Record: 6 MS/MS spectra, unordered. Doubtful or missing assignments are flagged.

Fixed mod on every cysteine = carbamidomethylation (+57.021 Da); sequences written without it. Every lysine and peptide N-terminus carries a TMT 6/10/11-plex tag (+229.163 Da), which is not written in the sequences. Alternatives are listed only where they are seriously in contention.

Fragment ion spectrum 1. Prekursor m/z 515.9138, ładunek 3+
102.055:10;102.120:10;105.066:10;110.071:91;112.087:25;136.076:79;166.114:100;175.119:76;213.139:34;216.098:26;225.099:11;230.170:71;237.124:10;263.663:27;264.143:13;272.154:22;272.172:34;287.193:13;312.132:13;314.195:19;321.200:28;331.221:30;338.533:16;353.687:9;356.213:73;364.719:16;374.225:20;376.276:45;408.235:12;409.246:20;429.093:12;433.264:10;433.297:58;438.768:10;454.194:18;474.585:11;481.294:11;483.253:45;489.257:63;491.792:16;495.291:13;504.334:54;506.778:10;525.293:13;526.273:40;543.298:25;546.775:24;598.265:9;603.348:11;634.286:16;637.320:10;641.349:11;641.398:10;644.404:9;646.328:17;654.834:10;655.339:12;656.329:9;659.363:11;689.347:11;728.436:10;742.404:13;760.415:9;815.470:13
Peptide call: GS[Phospho]PTSTYPDRR (confidence 0.95)
Precursor error: +0.5 ppm; Precursor neutral mass: 1544.720 Da
Ion assignments:
102.055:10 = ?;102.120:10 = ?;105.066:10 = ?;110.071:91 = ?;112.087:25 = imm R-NH3;136.076:79 = imm Y;166.114:100 = y2++;175.119:76 = y1;213.139:34 = ?;216.098:26 = ?;225.099:11 = ?;230.170:71 = cleaved tag;237.124:10 = ?;263.663:27 = ?;264.143:13 = ?;272.154:22 = y4++;272.172:34 = ?;287.193:13 = b1;312.132:13 = ?;314.195:19 = y2-NH3;321.200:28 = ?;331.221:30 = y2;338.533:16 = ?;353.687:9 = y5++;356.213:73 = b2-H3PO4;364.719:16 = ?;374.225:20 = ?;376.276:45 = ?;408.235:12 = ?;409.246:20 = ?;429.093:12 = ?;433.264:10 = ?;433.297:58 = ?;438.768:10 = ?;454.194:18 = b2;474.585:11 = ?;481.294:11 = ?;483.253:45 = parent-H3PO4+++;489.257:63 = ?;491.792:16 = ?;495.291:13 = ?;504.334:54 = ?;506.778:10 = ?;525.293:13 = y4-H2O;526.273:40 = y4-NH3;543.298:25 = y4;546.775:24 = y9++;598.265:9 = ?;603.348:11 = ?;634.286:16 = b4-H2O;637.320:10 = b10-H3PO4++;641.349:11 = b5-H3PO4;641.398:10 = ?;644.404:9 = ?;646.328:17 = ?;654.834:10 = ?;655.339:12 = ?;656.329:9 = ?;659.363:11 = ?;689.347:11 = y5-NH3;728.436:10 = ?;742.404:13 = b6-H3PO4;760.415:9 = ?;815.470:13 = ?

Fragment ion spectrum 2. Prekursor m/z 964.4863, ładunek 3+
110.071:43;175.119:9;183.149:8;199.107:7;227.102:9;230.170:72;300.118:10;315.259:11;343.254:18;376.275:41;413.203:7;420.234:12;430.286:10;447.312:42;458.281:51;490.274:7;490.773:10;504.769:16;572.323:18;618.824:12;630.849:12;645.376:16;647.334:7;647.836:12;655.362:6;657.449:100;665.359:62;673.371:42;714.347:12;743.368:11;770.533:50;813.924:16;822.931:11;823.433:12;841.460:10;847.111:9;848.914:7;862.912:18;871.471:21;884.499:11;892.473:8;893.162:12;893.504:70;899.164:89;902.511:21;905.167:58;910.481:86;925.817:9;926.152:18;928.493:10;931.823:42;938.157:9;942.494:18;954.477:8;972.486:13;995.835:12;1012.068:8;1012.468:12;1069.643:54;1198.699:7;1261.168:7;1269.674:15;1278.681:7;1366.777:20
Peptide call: LDNTPAS[Phospho]PPRS[Phospho]PAEPSDIPIAK (confidence 0.99)
Precursor error: +3.0 ppm; Precursor neutral mass: 2890.437 Da
Ion assignments:
110.071:43 = ?;175.119:9 = ?;183.149:8 = ?;199.107:7 = int TP;227.102:9 = int EP;230.170:72 = cleaved tag;300.118:10 = int PSD;315.259:11 = a1;343.254:18 = b1;376.275:41 = y1;413.203:7 = int PSDI;420.234:12 = ?;430.286:10 = a2;447.312:42 = y2;458.281:51 = b2;490.274:7 = ?;490.773:10 = ?;504.769:16 = ?;572.323:18 = b3;618.824:12 = ?;630.849:12 = b10-H3PO4++;645.376:16 = a4;647.334:7 = ?;647.836:12 = ?;655.362:6 = b4-H2O;657.449:100 = y4;665.359:62 = ?;673.371:42 = b4;714.347:12 = b11-H3PO4++;743.368:11 = ?;770.533:50 = y5;813.924:16 = ?;822.931:11 = ?;823.433:12 = ?;841.460:10 = b6;847.111:9 = ?;848.914:7 = ?;862.912:18 = b14-H3PO4++;871.471:21 = ?;884.499:11 = ?;892.473:8 = ?;893.162:12 = ?;893.504:70 = y15-H3PO4++;899.164:89 = ?;902.511:21 = ?;905.167:58 = ?;910.481:86 = b7-H3PO4;925.817:9 = ?;926.152:18 = ?;928.493:10 = ?;931.823:42 = parent-H3PO4+++;938.157:9 = ?;942.494:18 = y15++;954.477:8 = ?;972.486:13 = ?;995.835:12 = ?;1012.068:8 = ?;1012.468:12 = b17-H3PO4++;1069.643:54 = y8;1198.699:7 = ?;1261.168:7 = ?;1269.674:15 = ?;1278.681:7 = ?;1366.777:20 = y11

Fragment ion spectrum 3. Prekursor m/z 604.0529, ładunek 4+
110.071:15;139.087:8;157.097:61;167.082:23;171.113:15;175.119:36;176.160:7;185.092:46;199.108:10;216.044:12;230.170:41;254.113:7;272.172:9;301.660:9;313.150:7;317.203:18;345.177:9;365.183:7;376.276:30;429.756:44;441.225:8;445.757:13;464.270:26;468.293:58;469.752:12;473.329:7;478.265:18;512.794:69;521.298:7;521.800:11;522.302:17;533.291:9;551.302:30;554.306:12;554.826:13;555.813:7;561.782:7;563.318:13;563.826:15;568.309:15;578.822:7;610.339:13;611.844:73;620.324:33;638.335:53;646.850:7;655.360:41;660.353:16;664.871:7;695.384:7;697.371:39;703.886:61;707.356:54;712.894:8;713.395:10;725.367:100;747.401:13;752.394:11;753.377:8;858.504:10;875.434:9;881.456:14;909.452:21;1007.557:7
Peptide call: SFSSSPSPSPTPS[Phospho]PHRPPVR (confidence 0.95)
Precursor error: +1.4 ppm; Precursor neutral mass: 2412.182 Da
Ion assignments:
110.071:15 = imm H;139.087:8 = ?;157.097:61 = int SP-CO;167.082:23 = int SP-H2O;171.113:15 = int PT-CO;175.119:36 = y1;176.160:7 = ?;185.092:46 = int SP;199.108:10 = int PT;216.044:12 = ?;230.170:41 = cleaved tag;254.113:7 = ?;272.172:9 = ?;301.660:9 = ?;313.150:7 = ?;317.203:18 = b1;345.177:9 = ?;365.183:7 = ?;376.276:30 = ?;429.756:44 = y7++;441.225:8 = ?;445.757:13 = ?;464.270:26 = b2;468.293:58 = y4;469.752:12 = ?;473.329:7 = ?;478.265:18 = ?;512.794:69 = y9-H3PO4++;521.298:7 = ?;521.800:11 = ?;522.302:17 = ?;533.291:9 = b3-H2O;551.302:30 = b3;554.306:12 = ?;554.826:13 = ?;555.813:7 = ?;561.782:7 = y9++;563.318:13 = y10-H3PO4++;563.826:15 = ?;568.309:15 = ?;578.822:7 = ?;610.339:13 = a4;611.844:73 = y11-H3PO4++;620.324:33 = b4-H2O;638.335:53 = b4;646.850:7 = ?;655.360:41 = y12-H3PO4++;660.353:16 = ?;664.871:7 = ?;695.384:7 = ?;697.371:39 = a5;703.886:61 = y13-H3PO4++;707.356:54 = b5-H2O;712.894:8 = ?;713.395:10 = ?;725.367:100 = b5;747.401:13 = y14-H3PO4++;752.394:11 = ?;753.377:8 = ?;858.504:10 = y7;875.434:9 = ?;881.456:14 = a7;909.452:21 = b7;1007.557:7 = ?

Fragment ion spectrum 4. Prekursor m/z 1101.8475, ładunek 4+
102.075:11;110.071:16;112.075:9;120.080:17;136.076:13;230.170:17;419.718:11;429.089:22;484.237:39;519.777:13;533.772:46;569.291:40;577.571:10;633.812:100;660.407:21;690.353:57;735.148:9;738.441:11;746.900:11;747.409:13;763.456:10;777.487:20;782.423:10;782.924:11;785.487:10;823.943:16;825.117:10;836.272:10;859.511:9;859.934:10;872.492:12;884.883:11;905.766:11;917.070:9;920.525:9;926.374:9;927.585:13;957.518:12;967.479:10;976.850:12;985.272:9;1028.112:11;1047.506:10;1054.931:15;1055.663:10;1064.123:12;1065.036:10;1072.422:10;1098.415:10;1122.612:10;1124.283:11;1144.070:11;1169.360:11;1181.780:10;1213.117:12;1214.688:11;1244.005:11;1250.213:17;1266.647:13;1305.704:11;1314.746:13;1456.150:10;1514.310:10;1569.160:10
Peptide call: QVHDEEVAELLATLQASSQAAAEVDVAVAKPDLTSALR (confidence 0.90)
Precursor error: +0.4 ppm; Precursor neutral mass: 4403.361 Da
Ion assignments:
102.075:11 = ?;110.071:16 = imm H;112.075:9 = ?;120.080:17 = ?;136.076:13 = ?;230.170:17 = cleaved tag;419.718:11 = b5++;429.089:22 = ?;484.237:39 = b6++;519.777:13 = ?;533.772:46 = b7++;569.291:40 = b8++;577.571:10 = ?;633.812:100 = b9++;660.407:21 = y6;690.353:57 = b10++;735.148:9 = ?;738.441:11 = ?;746.900:11 = b11++;747.409:13 = ?;763.456:10 = ?;777.487:20 = ?;782.423:10 = b12++;782.924:11 = b12++ isotope;785.487:10 = y13++;823.943:16 = b13-H2O++;825.117:10 = ?;836.272:10 = ?;859.511:9 = ?;859.934:10 = ?;872.492:12 = y8;884.883:11 = ?;905.766:11 = ?;917.070:9 = ?;920.525:9 = ?;926.374:9 = ?;927.585:13 = ?;957.518:12 = ?;967.479:10 = b6;976.850:12 = ?;985.272:9 = ?;1028.112:11 = ?;1047.506:10 = ?;1054.931:15 = ?;1055.663:10 = ?;1064.123:12 = ?;1065.036:10 = ?;1072.422:10 = ?;1098.415:10 = ?;1122.612:10 = ?;1124.283:11 = ?;1144.070:11 = ?;1169.360:11 = ?;1181.780:10 = ?;1213.117:12 = ?;1214.688:11 = y22++;1244.005:11 = ?;1250.213:17 = ?;1266.647:13 = ?;1305.704:11 = y24-NH3++;1314.746:13 = ?;1456.150:10 = ?;1514.310:10 = ?;1569.160:10 = ?

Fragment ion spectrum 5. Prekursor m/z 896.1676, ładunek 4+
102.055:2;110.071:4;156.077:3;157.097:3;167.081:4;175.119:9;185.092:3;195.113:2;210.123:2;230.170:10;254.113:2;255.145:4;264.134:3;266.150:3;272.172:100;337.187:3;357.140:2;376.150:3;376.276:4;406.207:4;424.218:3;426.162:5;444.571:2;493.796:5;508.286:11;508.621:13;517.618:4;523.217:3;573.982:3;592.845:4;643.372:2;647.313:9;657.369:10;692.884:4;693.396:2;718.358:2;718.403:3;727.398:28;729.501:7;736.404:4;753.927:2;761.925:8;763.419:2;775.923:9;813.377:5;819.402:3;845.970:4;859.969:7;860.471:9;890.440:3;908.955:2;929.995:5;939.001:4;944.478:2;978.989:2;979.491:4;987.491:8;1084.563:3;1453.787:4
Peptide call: AAKPCPTEAS[Phospho]PPAASPSGDS[Phospho]PPATAPYDPR (confidence 0.65); AAKPCPTEAS[Phospho]PPAAS[Phospho]PSGDSPPATAPYDPR (confidence 0.20); AAKPCPTEAS[Phospho]PPAASPS[Phospho]GDSPPATAPYDPR (confidence 0.10)
Precursor neutral mass: 3580.641 Da
Ion assignments under the best match:
102.055:2 = imm E;110.071:4 = ?;156.077:3 = ?;157.097:3 = int SP-CO;167.081:4 = int SP-H2O;175.119:9 = y1;185.092:3 = int SP;195.113:2 = int PP;210.123:2 = ?;230.170:10 = cleaved tag;254.113:2 = ?;255.145:4 = y2-NH3;264.134:3 = ?;266.150:3 = int PPA;272.172:100 = y2;337.187:3 = int PPAA;357.140:2 = int PSGD;376.150:3 = int PYD;376.276:4 = ?;406.207:4 = ?;424.218:3 = int PPAAS;426.162:5 = ?;444.571:2 = ?;493.796:5 = b5++;508.286:11 = ?;508.621:13 = ?;517.618:4 = ?;523.217:3 = ?;573.982:3 = ?;592.845:4 = b7++;643.372:2 = ?;647.313:9 = y5;657.369:10 = b8++;692.884:4 = b9++;693.396:2 = ?;718.358:2 = y6;718.403:3 = ?;727.398:28 = b10-H3PO4++;729.501:7 = b3;736.404:4 = ?;753.927:2 = ?;761.925:8 = ?;763.419:2 = ?;775.923:9 = b11-H3PO4++;813.377:5 = ?;819.402:3 = y7;845.970:4 = ?;859.969:7 = b13-H3PO4++;860.471:9 = b13-H3PO4++ isotope;890.440:3 = y8;908.955:2 = b13++;929.995:5 = ?;939.001:4 = b15-H3PO4++;944.478:2 = b14++;978.989:2 = b15-H2O++;979.491:4 = b15-NH3++;987.491:8 = y9;1084.563:3 = ?;1453.787:4 = b10-H3PO4

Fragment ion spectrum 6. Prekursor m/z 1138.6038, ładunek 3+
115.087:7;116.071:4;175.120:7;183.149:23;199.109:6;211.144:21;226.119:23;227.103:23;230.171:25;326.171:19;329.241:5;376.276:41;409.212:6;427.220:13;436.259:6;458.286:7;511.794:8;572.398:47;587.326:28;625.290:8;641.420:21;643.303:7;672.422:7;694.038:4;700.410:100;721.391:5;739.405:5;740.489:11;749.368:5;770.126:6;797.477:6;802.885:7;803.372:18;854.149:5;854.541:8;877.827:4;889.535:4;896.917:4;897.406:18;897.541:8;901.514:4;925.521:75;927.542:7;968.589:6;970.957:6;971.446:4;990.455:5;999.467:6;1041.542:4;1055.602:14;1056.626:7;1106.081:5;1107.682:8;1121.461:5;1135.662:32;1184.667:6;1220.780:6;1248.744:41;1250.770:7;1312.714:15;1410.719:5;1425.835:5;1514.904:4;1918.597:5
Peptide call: VEELPQPLIPEVTSELGAESNNVS[Phospho]PVK (confidence 0.99)
Precursor error: +3.3 ppm; Precursor neutral mass: 3412.790 Da
Ion assignments:
115.087:7 = ?;116.071:4 = ?;175.120:7 = ?;183.149:23 = int LP-CO;199.109:6 = int PE-CO;211.144:21 = int LP;226.119:23 = int PQ;227.103:23 = int PE;230.171:25 = cleaved tag;326.171:19 = int PEV;329.241:5 = b1;376.276:41 = y1;409.212:6 = ?;427.220:13 = int PEVT;436.259:6 = int LPQP;458.286:7 = b2;511.794:8 = ?;572.398:47 = y3;587.326:28 = b3;625.290:8 = ?;641.420:21 = y4-H3PO4;643.303:7 = ?;672.422:7 = ?;694.038:4 = ?;700.410:100 = b4;721.391:5 = y4-H2O;739.405:5 = y4;740.489:11 = y5-H3PO4;749.368:5 = ?;770.126:6 = ?;797.477:6 = ?;802.885:7 = ?;803.372:18 = ?;854.149:5 = ?;854.541:8 = y6-H3PO4;877.827:4 = ?;889.535:4 = ?;896.917:4 = ?;897.406:18 = ?;897.541:8 = ?;901.514:4 = ?;925.521:75 = b6;927.542:7 = ?;968.589:6 = ?;970.957:6 = ?;971.446:4 = ?;990.455:5 = ?;999.467:6 = ?;1041.542:4 = ?;1055.602:14 = y8-H3PO4;1056.626:7 = ?;1106.081:5 = ?;1107.682:8 = ?;1121.461:5 = ?;1135.662:32 = b8;1184.667:6 = ?;1220.780:6 = ?;1248.744:41 = b9;1250.770:7 = ?;1312.714:15 = y11-H3PO4;1410.719:5 = ?;1425.835:5 = ?;1514.904:4 = ?;1918.597:5 = ?

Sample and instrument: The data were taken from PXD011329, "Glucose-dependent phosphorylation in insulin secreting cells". The sample analysed here came from Rattus norvegicus. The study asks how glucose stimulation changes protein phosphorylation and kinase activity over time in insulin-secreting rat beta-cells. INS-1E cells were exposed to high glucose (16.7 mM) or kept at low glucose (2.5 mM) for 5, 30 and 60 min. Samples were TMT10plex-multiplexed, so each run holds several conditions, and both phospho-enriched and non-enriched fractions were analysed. Enzymatic digestion was performed using trypsin. Run on LTQ Orbitrap Elite.